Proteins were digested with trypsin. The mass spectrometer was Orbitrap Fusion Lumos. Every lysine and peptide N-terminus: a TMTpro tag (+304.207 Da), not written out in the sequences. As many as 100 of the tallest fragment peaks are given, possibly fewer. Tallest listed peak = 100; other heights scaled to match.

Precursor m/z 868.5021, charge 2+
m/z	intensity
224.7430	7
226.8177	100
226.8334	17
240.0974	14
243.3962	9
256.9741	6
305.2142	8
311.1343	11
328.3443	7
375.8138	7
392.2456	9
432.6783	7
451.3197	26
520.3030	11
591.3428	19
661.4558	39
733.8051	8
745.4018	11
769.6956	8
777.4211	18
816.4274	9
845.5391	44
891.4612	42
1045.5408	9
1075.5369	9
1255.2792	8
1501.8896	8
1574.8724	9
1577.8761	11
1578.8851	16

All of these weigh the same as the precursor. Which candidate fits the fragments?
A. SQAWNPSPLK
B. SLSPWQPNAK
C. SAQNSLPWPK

A, peptide SQAWNPSPLK. Number of matched b and y ions: 9 for A, 2 for B and 3 for C.

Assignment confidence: 0.99
Peak assignments:
y1	451.3197
y3	661.4558
y5	845.5391
b1	392.2456
b2	520.3030
b3	591.3428
b4	777.4211
b5	891.4612
b7	1075.5369
whole tag	305.2142